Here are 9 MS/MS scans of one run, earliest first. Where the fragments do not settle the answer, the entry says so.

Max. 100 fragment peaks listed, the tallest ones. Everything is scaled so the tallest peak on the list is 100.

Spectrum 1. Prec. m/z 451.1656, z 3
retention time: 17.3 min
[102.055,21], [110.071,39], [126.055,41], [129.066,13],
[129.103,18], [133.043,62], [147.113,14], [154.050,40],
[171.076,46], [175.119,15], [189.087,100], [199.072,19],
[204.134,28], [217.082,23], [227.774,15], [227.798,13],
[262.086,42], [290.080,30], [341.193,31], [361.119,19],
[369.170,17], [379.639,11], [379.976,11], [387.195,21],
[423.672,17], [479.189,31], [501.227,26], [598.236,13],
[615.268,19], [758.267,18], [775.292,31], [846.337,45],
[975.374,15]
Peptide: SEC[+57.0215]EAC[+57.0215]NC[+57.0215]HGK, 0.99
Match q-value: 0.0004; Order taken from the database: S1-E2
Fragment annotation: {"102.06": "imm. E", "110.07": "imm. H", "129.10": "y1-H2O", "133.04": "imm. C(cam)", "147.11": "y1", "189.09": "a2", "199.07": "b2-H2O", "204.13": "y2", "217.08": "b2", "262.09": "int EC[+57.0215]-CO", "290.08": "int EC[+57.0215]", "341.19": "y3", "361.12": "int C[+57.0215]EA", "379.64": "y6-NH3++", "423.67": "y7++", "479.19": "y8-H2O++", "501.23": "y4", "598.24": "y5-NH3", "615.27": "y5", "758.27": "y6-NH3", "775.29": "y6", "846.34": "y7", "975.37": "y8"}

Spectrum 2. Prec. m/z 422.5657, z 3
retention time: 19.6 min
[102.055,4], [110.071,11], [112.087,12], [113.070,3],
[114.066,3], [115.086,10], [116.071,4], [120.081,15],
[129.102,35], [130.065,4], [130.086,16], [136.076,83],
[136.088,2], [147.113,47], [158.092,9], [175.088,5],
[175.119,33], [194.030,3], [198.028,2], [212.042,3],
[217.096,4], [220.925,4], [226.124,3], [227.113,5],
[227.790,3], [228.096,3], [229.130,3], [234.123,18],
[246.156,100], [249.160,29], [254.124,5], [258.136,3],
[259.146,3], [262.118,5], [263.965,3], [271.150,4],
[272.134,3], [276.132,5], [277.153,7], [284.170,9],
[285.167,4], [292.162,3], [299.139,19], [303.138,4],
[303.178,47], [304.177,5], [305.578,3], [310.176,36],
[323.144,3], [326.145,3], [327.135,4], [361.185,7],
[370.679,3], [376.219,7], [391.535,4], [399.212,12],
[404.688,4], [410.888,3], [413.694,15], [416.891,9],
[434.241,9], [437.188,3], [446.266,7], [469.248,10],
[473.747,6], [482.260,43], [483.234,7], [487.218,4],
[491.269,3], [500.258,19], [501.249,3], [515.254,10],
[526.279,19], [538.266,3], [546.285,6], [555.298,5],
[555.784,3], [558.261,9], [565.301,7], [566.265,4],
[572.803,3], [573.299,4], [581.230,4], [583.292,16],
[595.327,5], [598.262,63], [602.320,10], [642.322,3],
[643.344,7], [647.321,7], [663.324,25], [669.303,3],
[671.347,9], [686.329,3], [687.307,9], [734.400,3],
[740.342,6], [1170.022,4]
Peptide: NRQPVRPDQR, 0.99
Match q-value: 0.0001; Order taken from the database: N1-R2, P4-V5, P7-D8
Fragment annotation: {"112.09": "imm. R-NH3", "158.09": "y1-NH3", "175.12": "y1", "254.12": "b2-NH3", "258.14": "y4++", "271.15": "b2", "285.17": "y2-H2O", "303.18": "y2", "376.22": "b6++", "399.21": "b3", "416.89": "p-NH3+++", "434.24": "y7++", "473.75": "b8-NH3++", "482.26": "b8++", "515.25": "y4", "546.29": "b9++", "595.33": "b5", "671.35": "y5", "734.40": "b6-NH3"}

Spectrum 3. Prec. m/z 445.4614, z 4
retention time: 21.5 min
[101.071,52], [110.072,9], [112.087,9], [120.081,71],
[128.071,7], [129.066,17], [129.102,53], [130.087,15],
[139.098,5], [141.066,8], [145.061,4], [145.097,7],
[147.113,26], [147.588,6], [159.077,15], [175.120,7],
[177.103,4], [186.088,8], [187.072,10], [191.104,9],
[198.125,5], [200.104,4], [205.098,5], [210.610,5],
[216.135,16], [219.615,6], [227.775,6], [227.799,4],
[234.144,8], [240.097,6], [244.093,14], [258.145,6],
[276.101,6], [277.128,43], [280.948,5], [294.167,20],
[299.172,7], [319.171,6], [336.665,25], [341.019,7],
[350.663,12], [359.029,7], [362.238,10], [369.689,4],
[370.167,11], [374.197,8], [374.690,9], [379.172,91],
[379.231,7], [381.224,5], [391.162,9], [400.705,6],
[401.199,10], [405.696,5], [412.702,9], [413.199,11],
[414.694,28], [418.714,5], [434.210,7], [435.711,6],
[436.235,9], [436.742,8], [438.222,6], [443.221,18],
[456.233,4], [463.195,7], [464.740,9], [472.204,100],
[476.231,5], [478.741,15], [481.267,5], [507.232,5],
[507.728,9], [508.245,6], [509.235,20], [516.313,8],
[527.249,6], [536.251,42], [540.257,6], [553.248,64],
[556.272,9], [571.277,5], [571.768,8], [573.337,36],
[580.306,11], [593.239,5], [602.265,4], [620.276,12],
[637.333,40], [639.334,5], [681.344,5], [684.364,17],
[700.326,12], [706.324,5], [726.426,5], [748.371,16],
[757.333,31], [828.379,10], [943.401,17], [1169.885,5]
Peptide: not identified

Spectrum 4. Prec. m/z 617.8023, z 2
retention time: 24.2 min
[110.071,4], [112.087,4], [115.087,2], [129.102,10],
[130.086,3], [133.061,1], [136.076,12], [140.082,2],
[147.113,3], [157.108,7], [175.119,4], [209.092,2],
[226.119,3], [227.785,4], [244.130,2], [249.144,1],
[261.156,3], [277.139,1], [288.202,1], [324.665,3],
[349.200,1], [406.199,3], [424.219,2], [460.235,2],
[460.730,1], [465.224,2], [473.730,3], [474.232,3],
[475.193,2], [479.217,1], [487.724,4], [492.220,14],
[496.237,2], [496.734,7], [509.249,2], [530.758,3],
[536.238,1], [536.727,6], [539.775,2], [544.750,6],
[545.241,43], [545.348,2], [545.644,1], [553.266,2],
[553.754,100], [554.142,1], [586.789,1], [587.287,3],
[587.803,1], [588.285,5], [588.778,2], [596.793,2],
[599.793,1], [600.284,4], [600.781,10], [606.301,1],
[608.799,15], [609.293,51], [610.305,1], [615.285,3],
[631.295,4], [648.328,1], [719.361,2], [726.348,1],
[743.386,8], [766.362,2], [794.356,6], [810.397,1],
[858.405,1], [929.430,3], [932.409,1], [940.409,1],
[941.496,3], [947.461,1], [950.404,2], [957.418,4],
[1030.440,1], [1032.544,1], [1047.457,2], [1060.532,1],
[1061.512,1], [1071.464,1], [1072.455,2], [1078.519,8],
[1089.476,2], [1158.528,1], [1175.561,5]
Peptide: RGYDRYYNK, 0.99
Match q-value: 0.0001; Order taken from the database: R1-Y3
Fragment annotation: {"112.09": "imm. R-NH3", "129.10": "y1-H2O", "130.09": "y1-NH3", "136.08": "imm. Y", "147.11": "y1", "244.13": "y2-NH3", "261.16": "y2", "324.67": "b5++", "349.20": "a3", "406.20": "b6++", "424.22": "y3", "475.19": "b4-NH3", "479.22": "b7-NH3++", "487.72": "b7++", "492.22": "b4", "536.24": "b8-NH3++", "544.75": "b8++", "587.29": "y4", "608.80": "p-H2O++", "609.29": "p-NH3++", "631.30": "b5-NH3", "648.33": "b5", "726.35": "y5-NH3", "743.39": "y5", "794.36": "b6-NH3", "858.41": "y6", "957.42": "b7-NH3", "1071.46": "b8-NH3"}

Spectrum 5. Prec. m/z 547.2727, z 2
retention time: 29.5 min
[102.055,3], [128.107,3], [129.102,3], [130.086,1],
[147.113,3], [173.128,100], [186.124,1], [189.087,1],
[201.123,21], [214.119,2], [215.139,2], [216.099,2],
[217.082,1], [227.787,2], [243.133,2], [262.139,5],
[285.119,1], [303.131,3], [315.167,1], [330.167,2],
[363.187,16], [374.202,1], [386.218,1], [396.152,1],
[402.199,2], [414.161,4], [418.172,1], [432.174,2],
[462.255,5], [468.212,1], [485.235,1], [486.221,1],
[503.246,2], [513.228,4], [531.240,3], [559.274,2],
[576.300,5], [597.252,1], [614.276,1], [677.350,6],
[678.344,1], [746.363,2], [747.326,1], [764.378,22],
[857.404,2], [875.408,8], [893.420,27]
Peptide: SLESTNVTDK, 0.99
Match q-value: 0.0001; Order taken from the database: S1-L2
Fragment annotation: {"102.06": "imm. E", "129.10": "y1-H2O", "130.09": "y1-NH3", "147.11": "y1", "173.13": "a2", "186.12": "int NV-CO", "189.09": "int ST", "201.12": "b2", "214.12": "int NV", "215.14": "int LE-CO", "216.10": "int TN", "217.08": "int ES", "243.13": "int LE", "262.14": "y2", "285.12": "int STN-H2O", "303.13": "int STN", "315.17": "int TNV", "330.17": "b3", "363.19": "y3", "402.20": "int STNV", "432.17": "int ESTN", "462.26": "y4", "559.27": "y5-NH3", "576.30": "y5", "614.28": "b6-H2O", "677.35": "y6", "746.36": "y7-H2O", "764.38": "y7", "875.41": "y8-H2O", "893.42": "y8"}

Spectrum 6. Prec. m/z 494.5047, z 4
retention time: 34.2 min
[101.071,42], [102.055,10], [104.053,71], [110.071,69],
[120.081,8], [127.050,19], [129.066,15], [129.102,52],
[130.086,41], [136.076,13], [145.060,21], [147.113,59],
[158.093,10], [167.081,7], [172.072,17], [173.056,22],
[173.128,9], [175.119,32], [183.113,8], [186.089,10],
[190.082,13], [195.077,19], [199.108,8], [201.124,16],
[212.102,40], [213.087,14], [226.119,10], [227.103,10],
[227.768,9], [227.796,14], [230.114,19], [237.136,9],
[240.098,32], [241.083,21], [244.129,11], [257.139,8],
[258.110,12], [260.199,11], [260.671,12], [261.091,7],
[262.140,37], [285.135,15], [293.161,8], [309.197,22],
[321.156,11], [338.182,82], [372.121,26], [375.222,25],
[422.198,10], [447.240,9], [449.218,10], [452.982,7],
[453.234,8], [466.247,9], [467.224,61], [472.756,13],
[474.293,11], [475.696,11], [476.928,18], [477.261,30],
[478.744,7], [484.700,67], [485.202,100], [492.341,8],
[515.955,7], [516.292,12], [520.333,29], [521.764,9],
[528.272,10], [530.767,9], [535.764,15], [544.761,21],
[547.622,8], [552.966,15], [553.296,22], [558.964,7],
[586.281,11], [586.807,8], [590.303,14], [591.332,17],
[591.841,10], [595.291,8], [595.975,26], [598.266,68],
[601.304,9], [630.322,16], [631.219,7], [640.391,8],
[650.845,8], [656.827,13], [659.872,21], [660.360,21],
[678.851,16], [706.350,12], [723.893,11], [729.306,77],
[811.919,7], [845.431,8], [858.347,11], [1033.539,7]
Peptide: DGQEVQHSDRVHIVIDK, 0.99
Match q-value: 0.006; Order taken from the database: D1-G2, S8-I13
Fragment annotation: {"101.07": "imm. Q", "102.06": "imm. E", "110.07": "imm. H", "129.10": "y1-H2O", "130.09": "y1-NH3", "145.06": "a2", "147.11": "y1", "173.06": "b2", "244.13": "y2-H2O", "262.14": "y2", "375.22": "y3", "474.29": "y4", "515.96": "y13+++", "516.29": "y13+++ isotope", "558.96": "y14+++", "591.33": "y10++", "659.87": "y11++", "723.89": "y12++"}
Further peaks fit a co-eluting peptide: QEMMEYR, charge 2, m/z 493.71; its peaks: y1 175.12, b2 258.11, y2 338.18, y3 467.22, y4 598.27, y5 729.31, y6 858.35

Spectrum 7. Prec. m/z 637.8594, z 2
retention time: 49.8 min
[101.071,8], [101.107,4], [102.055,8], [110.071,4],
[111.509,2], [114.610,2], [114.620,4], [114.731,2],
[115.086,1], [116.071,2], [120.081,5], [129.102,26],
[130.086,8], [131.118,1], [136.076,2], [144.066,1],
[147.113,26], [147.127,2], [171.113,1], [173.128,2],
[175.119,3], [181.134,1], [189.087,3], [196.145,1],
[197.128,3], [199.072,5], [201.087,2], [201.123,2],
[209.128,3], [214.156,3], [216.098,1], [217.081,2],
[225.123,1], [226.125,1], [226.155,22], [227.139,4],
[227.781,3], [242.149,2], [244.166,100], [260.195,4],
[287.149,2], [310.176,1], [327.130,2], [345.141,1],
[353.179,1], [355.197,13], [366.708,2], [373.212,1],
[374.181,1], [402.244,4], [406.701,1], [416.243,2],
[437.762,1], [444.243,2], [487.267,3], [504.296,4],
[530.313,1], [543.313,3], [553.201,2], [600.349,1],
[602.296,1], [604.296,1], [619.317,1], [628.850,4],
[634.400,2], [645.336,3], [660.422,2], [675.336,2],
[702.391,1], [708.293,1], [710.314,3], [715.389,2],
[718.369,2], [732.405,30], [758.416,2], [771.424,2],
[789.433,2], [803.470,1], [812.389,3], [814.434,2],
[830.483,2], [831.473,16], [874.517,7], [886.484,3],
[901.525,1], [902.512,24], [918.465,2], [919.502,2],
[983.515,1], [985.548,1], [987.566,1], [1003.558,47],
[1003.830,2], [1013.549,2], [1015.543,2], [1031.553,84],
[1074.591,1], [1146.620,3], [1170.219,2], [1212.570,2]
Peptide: LSFRLDVAEPK, 0.99
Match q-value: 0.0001; Order taken from the database: L1-S2, F3-R4, L5-D6
Fragment annotation: {"101.11": "imm. K", "102.06": "imm. E", "120.08": "imm. F", "129.10": "y1-H2O", "130.09": "y1-NH3", "147.11": "y1", "171.11": "int VA", "173.13": "a2", "201.09": "int AE", "201.12": "b2", "226.16": "y2-H2O", "227.14": "y2-NH3", "244.17": "y2", "355.20": "y3-H2O", "366.71": "b6++", "373.21": "y3", "416.24": "b7++", "444.24": "y4", "487.27": "b4-NH3", "504.30": "b4", "543.31": "y5", "600.35": "b5-NH3", "628.85": "p-H2O++", "715.39": "b6-NH3", "732.41": "b6", "771.42": "y7", "814.43": "b7-NH3", "831.47": "b7", "874.52": "a8", "902.51": "b8", "1003.56": "a9", "1013.55": "b9-H2O", "1031.55": "b9", "1074.59": "y9"}

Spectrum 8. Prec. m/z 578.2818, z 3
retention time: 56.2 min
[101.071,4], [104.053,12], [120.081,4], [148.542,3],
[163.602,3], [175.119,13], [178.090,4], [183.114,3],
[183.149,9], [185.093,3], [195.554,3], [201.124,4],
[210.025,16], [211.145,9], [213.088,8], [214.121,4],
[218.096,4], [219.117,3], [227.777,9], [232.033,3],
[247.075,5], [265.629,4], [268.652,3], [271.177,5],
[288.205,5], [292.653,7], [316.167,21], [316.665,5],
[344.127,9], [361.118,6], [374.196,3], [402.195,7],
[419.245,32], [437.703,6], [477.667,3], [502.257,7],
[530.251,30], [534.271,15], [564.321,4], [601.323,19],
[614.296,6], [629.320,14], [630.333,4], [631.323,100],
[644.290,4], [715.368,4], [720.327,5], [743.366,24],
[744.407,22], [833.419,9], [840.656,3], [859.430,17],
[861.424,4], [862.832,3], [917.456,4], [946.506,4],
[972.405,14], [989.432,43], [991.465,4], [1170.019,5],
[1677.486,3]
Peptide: GRGMQVNMDIPDMLR, 0.99
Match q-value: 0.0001; Order taken from the database: G1-M4
Fragment annotation: {"101.07": "imm. Q", "104.05": "imm. M", "175.12": "y1", "183.15": "int IP-CO", "185.09": "int PD-CO", "211.15": "int IP", "213.09": "int PD", "214.12": "int VN", "247.08": "int MD", "265.63": "b5++", "271.18": "y2-NH3", "288.21": "y2", "316.17": "y5++", "344.13": "int PDM", "361.12": "int NMD", "374.20": "a4", "402.20": "b4", "419.25": "y3", "437.70": "b8++", "502.26": "a5", "530.25": "b5", "534.27": "y4", "601.32": "a6", "614.30": "y5-NH3", "629.32": "b6", "631.32": "y5", "715.37": "a7", "743.37": "b7", "744.41": "y6", "859.43": "y7", "972.41": "b9-NH3", "989.43": "b9"}

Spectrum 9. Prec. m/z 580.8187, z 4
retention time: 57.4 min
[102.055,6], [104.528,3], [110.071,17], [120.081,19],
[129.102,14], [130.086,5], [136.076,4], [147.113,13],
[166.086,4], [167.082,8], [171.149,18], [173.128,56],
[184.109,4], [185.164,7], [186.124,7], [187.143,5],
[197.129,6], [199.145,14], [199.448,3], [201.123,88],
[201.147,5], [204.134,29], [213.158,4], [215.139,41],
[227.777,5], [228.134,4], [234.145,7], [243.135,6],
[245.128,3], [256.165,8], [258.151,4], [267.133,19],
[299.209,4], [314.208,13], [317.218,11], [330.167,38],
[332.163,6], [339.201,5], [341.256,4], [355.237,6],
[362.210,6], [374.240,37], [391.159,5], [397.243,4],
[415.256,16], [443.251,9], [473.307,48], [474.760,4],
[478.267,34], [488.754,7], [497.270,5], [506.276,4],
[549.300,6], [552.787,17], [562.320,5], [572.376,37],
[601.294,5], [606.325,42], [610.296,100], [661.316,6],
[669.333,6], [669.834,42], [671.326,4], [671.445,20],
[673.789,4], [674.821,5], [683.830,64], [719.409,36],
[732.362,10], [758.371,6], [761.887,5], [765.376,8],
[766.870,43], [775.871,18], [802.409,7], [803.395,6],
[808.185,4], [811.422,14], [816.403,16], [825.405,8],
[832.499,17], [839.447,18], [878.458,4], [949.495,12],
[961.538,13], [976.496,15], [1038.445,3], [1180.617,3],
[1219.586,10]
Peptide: TRTFYGLHQDFPSVVVVGLGK, 0.99
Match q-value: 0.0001; Order taken from the database: T1-F4, G6-L7
Fragment annotation: {"110.07": "imm. H", "120.08": "imm. F", "129.10": "y1-H2O", "130.09": "y1-NH3", "136.08": "imm. Y", "147.11": "y1", "171.15": "int VV-CO", "186.12": "y2-H2O", "199.15": "int VV", "204.13": "y2", "228.13": "int GLG", "245.13": "b4-NH3++", "256.17": "int VVG", "299.21": "y3-H2O", "317.22": "y3", "332.16": "int FPS", "374.24": "y4", "391.16": "int QDF", "473.31": "y5", "488.75": "b8++", "506.28": "b4", "552.79": "b9++", "572.38": "y6", "601.29": "b10-H2O++", "610.30": "b10++", "669.33": "b5", "671.45": "y7", "674.82": "b11-H2O++", "683.83": "b11++", "732.36": "b12++", "766.87": "b13-H2O++", "775.87": "b13++", "816.40": "b14-H2O++", "825.41": "b14++", "839.45": "b7", "976.50": "b8", "1219.59": "b10"}
Further peaks fit a co-eluting peptide: SLEIIGAPFSK, charge 2, m/z 581.33; its peaks: b2 201.12, y2 234.15, b3 330.17, b4 443.25, y4 478.27, y5 549.30, y6 606.33, y7 719.41, y9 961.54

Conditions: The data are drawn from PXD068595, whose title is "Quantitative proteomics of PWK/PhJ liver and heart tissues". This one is from Mus musculus. Tissue powder lysed in guanidine hydrochloride, reduced, alkylated, trypsin digested, SPE desalted; nanoLC on 50 cm C18 column, Orbitrap Exploris 480, BoxCar DDA acquisition for individual samples; high-pH fractionated pooled library acquired by DDA. enzyme=trypsin. Data were collected with HCD fragmentation on Orbitrap Exploris 480.